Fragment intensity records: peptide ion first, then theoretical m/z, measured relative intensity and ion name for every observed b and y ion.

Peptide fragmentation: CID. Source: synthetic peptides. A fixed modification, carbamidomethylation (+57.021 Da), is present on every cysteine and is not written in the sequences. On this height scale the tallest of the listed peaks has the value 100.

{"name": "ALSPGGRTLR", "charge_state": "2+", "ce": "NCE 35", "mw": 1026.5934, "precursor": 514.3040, "peak_list": [[175.119, 29, "y1"], [185.128, 21, "b2"], [272.160, 13, "b3"], [288.203, 7, "y2"], [301.690, 2, "y5^2"], [320.182, 1, "b7^2"], [330.201, 2, "y6^2"], [370.706, 94, "b8^2"], [378.727, 100, "y7^2"], [389.251, 14, "y3"], [422.243, 90, "y8^2"], [426.235, 1, "b5"], [427.248, 2, "b9^2"], [478.785, 13, "y9^2"], [483.256, 18, "b6"], [545.352, 2, "y4"], [602.373, 3, "y5"], [639.357, 9, "b7"], [659.395, 5, "y6"], [740.405, 25, "b8"], [756.448, 27, "y7"], [843.480, 13, "y8"], [853.489, 51, "b9"], [956.564, 1, "y9"]]}

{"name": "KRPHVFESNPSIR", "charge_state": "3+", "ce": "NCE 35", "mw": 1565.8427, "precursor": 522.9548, "peak_list": [[175.119, 12, "y1"], [188.121, 1, "y3^2"], [236.648, 9, "y4^2"], [260.161, 25, "b4^2"], [285.203, 11, "b2"], [288.203, 5, "y2"], [293.669, 2, "y5^2"], [309.695, 48, "b5^2"], [337.185, 5, "y6^2"], [375.235, 10, "y3"], [382.256, 4, "b3"], [383.230, 36, "b6^2"], [401.706, 5, "y7^2"], [447.751, 30, "b7^2"], [472.288, 100, "y4"], [475.241, 19, "y8^2"], [491.267, 40, "b8^2"], [519.315, 7, "b4"], [524.775, 1, "y9^2"], [548.288, 59, "b9^2"], [586.331, 26, "y5"], [593.304, 6, "y10^2"], [618.383, 28, "b5"], [640.331, 8, "b11^2"], [641.831, 12, "y11^2"], [673.363, 67, "y6"], [696.873, 11, "b12^2"], [719.881, 10, "y12^2"], [765.452, 4, "b6"], [802.405, 64, "y7"], [894.494, 3, "b7"], [949.474, 37, "y8"], [1048.542, 3, "y9"], [1095.569, 2, "b9"], [1192.622, 1, "b10"], [1279.654, 1, "b11"]]}

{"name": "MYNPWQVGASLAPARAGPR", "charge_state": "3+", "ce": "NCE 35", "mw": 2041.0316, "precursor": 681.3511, "peak_list": [[272.172, 1, "y2"], [295.111, 7, "b2"], [314.188, 1, "y6^2"], [329.193, 1, "y3"], [362.714, 1, "y7^2"], [398.233, 1, "y8^2"], [400.230, 1, "y4"], [409.154, 8, "b3"], [454.775, 1, "y9^2"], [498.291, 1, "y10^2"], [506.207, 1, "b4"], [533.809, 1, "y11^2"], [556.331, 1, "y5"], [562.320, 9, "y12^2"], [611.854, 5, "y13^2"], [627.369, 1, "y6"], [675.884, 1, "y14^2"], [692.286, 1, "b5"], [724.421, 1, "y7"], [768.923, 5, "y15^2"], [795.458, 1, "y8"], [817.450, 100, "y16^2"], [820.345, 1, "b6"], [908.542, 1, "y9"], [919.413, 1, "b7"], [976.435, 1, "b8"], [995.574, 1, "y10"], [1047.472, 1, "b9"], [1066.612, 1, "y11"], [1123.633, 1, "y12"], [1134.504, 1, "b10"], [1247.588, 1, "b11"], [1318.625, 1, "b12"], [1415.678, 1, "b13"]]}

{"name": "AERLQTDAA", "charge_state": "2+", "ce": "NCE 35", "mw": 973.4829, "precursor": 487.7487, "peak_list": [[161.092, 6, "y2"], [201.087, 3, "b2"], [276.119, 4, "y3"], [299.669, 1, "b5^2"], [350.193, 1, "b6^2"], [357.188, 6, "b3"], [377.167, 12, "y4"], [387.709, 3, "y7^2"], [407.706, 10, "b7^2"], [443.225, 100, "b8^2"], [452.230, 3, "y8^2"], [470.272, 13, "b4"], [505.225, 2, "y5"], [598.331, 23, "b5"], [618.309, 3, "y6"], [699.378, 10, "b6"], [774.410, 3, "y7"], [814.405, 17, "b7"], [885.442, 3, "b8"], [903.453, 1, "y8"]]}

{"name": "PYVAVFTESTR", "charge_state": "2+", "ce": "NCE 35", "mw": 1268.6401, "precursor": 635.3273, "peak_list": [[261.123, 30, "b2"], [276.167, 3, "y2"], [297.148, 1, "y5^2"], [360.192, 30, "b3"], [363.199, 9, "y3"], [420.217, 1, "y7^2"], [431.229, 34, "b4"], [492.241, 13, "y4"], [505.269, 1, "y9^2"], [530.297, 46, "b5"], [593.289, 29, "y5"], [677.366, 17, "b6"], [740.357, 100, "y6"], [778.413, 5, "b7"], [839.426, 45, "y7"], [907.456, 5, "b8"], [910.463, 65, "y8"], [994.488, 3, "b9"], [1009.531, 54, "y9"], [1095.536, 1, "b10"], [1172.595, 6, "y10"]]}

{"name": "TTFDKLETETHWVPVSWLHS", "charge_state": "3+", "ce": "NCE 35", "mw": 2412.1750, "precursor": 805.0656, "peak_list": [[243.109, 9, "y2"], [297.150, 2, "b5^2"], [315.156, 1, "y5^2"], [350.171, 5, "b3"], [356.193, 6, "y3"], [413.216, 7, "y7^2"], [418.213, 2, "b7^2"], [462.751, 3, "y8^2"], [465.198, 7, "b4"], [533.259, 2, "b9^2"], [542.272, 12, "y4"], [593.293, 9, "b5"], [624.320, 13, "y10^2"], [629.304, 17, "y5"], [652.312, 51, "b11^2"], [674.844, 36, "y11^2"], [706.377, 16, "b6"], [728.373, 18, "y6"], [739.365, 38, "y12^2"], [745.352, 85, "b12^2"], [789.889, 33, "y13^2"], [794.886, 82, "b13^2"], [825.425, 100, "y7"], [835.420, 16, "b7"], [843.412, 9, "b14^2"], [854.410, 12, "y14^2"], [892.946, 10, "b15^2"], [910.952, 15, "y15^2"], [924.494, 35, "y8"], [936.462, 11, "b16^2"], [936.467, 11, "b8"], [974.999, 18, "y16^2"], [1065.510, 18, "b9"], [1106.047, 14, "y18^2"], [1110.573, 31, "y9"], [1154.573, 2, "b19^2"], [1156.571, 3, "y19^2"], [1166.558, 16, "b10"], [1247.632, 2, "y10"], [1303.616, 5, "b11"], [1348.680, 6, "y11"], [1477.722, 1, "y12"], [1489.696, 1, "b12"], [1578.770, 1, "y13"], [1588.764, 8, "b13"], [1707.812, 1, "y14"]]}

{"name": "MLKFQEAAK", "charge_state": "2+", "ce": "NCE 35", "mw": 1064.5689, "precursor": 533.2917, "peak_list": [[218.150, 5, "y2"], [245.132, 7, "b2"], [289.187, 9, "y3"], [347.182, 1, "y6^2"], [373.227, 4, "b3"], [389.202, 1, "b6^2"], [411.229, 95, "y7^2"], [418.230, 7, "y4"], [424.720, 1, "b7^2"], [460.239, 1, "b8^2"], [467.771, 28, "y8^2"], [520.295, 13, "b4"], [546.288, 14, "y5"], [648.354, 4, "b5"], [693.357, 100, "y6"], [777.396, 8, "b6"], [821.452, 66, "y7"], [848.433, 5, "b7"], [919.471, 13, "b8"], [934.536, 9, "y8"]]}

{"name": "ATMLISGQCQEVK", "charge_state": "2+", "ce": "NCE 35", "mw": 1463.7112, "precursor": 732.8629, "peak_list": [[246.181, 2, "y2"], [304.133, 10, "b3"], [375.224, 5, "y3"], [417.217, 24, "b4"], [468.216, 1, "y8^2"], [503.282, 4, "y4"], [524.758, 9, "y9^2"], [530.301, 29, "b5"], [581.300, 17, "y10^2"], [617.333, 25, "b6"], [646.820, 17, "y11^2"], [663.313, 29, "y5"], [674.354, 21, "b7"], [697.344, 30, "y12^2"], [791.372, 10, "y6"], [802.413, 10, "b8"], [848.393, 49, "y7"], [935.425, 100, "y8"], [1048.509, 40, "y9"], [1090.502, 6, "b10"], [1161.593, 8, "y10"], [1219.545, 8, "b11"], [1292.634, 3, "y11"], [1318.613, 34, "b12"]]}

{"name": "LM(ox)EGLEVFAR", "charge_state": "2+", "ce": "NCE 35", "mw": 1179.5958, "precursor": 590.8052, "peak_list": [[175.119, 4, "y1"], [246.156, 6, "y2"], [261.127, 20, "b2"], [311.171, 4, "y5^2"], [390.169, 17, "b3"], [393.224, 26, "y3"], [396.224, 2, "y7^2"], [447.191, 8, "b4"], [492.293, 26, "y4"], [534.263, 30, "y9^2"], [560.275, 13, "b5"], [621.336, 35, "y5"], [689.317, 8, "b6"], [734.420, 9, "y6"], [788.386, 11, "b7"], [791.441, 34, "y7"], [920.484, 100, "y8"], [935.454, 5, "b8"], [1006.491, 4, "b9"], [1067.519, 2, "y9"]]}

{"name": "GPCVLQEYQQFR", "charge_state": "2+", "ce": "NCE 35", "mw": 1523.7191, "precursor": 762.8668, "peak_list": [[315.112, 16, "b3"], [322.187, 16, "y2"], [414.181, 15, "b4"], [450.246, 36, "y3"], [527.265, 37, "b5"], [578.305, 49, "y4"], [605.814, 1, "y9^2"], [655.323, 24, "b6"], [685.830, 7, "y10^2"], [741.368, 64, "y5"], [784.366, 18, "b7"], [870.410, 82, "y6"], [947.429, 25, "b8"], [998.469, 100, "y7"], [1075.488, 25, "b9"], [1111.553, 80, "y8"], [1203.546, 15, "b10"], [1210.621, 21, "y9"], [1350.615, 24, "b11"], [1370.652, 5, "y10"]]}

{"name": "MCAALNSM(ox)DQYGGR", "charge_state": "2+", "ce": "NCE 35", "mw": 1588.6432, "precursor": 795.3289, "peak_list": [[232.140, 2, "y2"], [289.162, 17, "y3"], [292.078, 7, "b2"], [363.116, 18, "b3"], [421.677, 1, "y7^2"], [434.153, 31, "b4"], [452.225, 40, "y4"], [465.193, 1, "y8^2"], [522.214, 5, "y9^2"], [547.237, 17, "b5"], [578.756, 5, "y10^2"], [580.284, 15, "y5"], [614.275, 1, "y11^2"], [649.793, 24, "y12^2"], [661.280, 13, "b6"], [695.311, 27, "y6"], [729.809, 10, "y13^2"], [748.312, 8, "b7"], [842.346, 20, "y7"], [895.347, 5, "b8"], [929.378, 62, "y8"], [1010.374, 18, "b9"], [1043.421, 100, "y9"], [1138.433, 19, "b10"], [1156.505, 58, "y10"], [1227.542, 34, "y11"], [1298.579, 33, "y12"], [1301.496, 16, "b11"], [1358.517, 11, "b12"], [1458.610, 1, "y13"]]}

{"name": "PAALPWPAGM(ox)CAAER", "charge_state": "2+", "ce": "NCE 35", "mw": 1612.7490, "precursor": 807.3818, "peak_list": [[240.134, 8, "b3"], [304.162, 1, "y2"], [353.218, 17, "b4"], [375.199, 1, "y3"], [405.665, 1, "y7^2"], [441.184, 1, "y8^2"], [446.236, 1, "y4"], [450.271, 3, "b5"], [489.710, 3, "y9^2"], [582.750, 2, "y10^2"], [606.266, 1, "y5"], [631.276, 34, "y11^2"], [636.350, 19, "b6"], [687.818, 16, "y12^2"], [723.337, 4, "y13^2"], [733.403, 2, "b7"], [753.302, 2, "y6"], [758.855, 1, "y14^2"], [804.440, 1, "b8"], [810.323, 1, "y7"], [861.462, 1, "b9"], [881.360, 2, "y8"], [978.413, 55, "y9"], [1008.497, 1, "b10"], [1164.492, 5, "y10"], [1168.528, 1, "b11"], [1239.565, 1, "b12"], [1261.545, 100, "y11"], [1310.602, 1, "b13"], [1374.629, 2, "y12"], [1439.645, 2, "b14"], [1445.666, 1, "y13"]]}

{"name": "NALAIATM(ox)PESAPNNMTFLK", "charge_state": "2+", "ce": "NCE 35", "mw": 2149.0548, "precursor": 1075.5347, "peak_list": [[370.208, 4, "b4"], [407.265, 2, "y3"], [483.293, 5, "b5"], [508.313, 3, "y4"], [554.330, 3, "b6"], [626.306, 1, "y11^2"], [639.353, 2, "y5"], [655.377, 4, "b7"], [748.350, 1, "y13^2"], [753.396, 1, "y6"], [802.413, 20, "b8"], [834.392, 1, "y15^2"], [867.439, 1, "y7"], [890.934, 4, "y16^2"], [899.466, 2, "b9"], [926.453, 5, "y17^2"], [964.492, 43, "y8"], [982.995, 3, "y18^2"], [1018.513, 1, "y19^2"], [1028.508, 3, "b10"], [1035.529, 15, "y9"], [1115.540, 4, "b11"], [1122.561, 7, "y10"], [1186.577, 16, "b12"], [1251.604, 4, "y11"], [1283.630, 1, "b13"], [1348.657, 100, "y12"], [1397.673, 1, "b14"], [1495.692, 11, "y13"], [1511.716, 2, "b15"], [1596.740, 10, "y14"], [1642.756, 3, "b16"], [1667.777, 8, "y15"], [1743.804, 2, "b17"], [1780.861, 2, "y16"], [1851.898, 1, "y17"], [1890.872, 2, "b18"]]}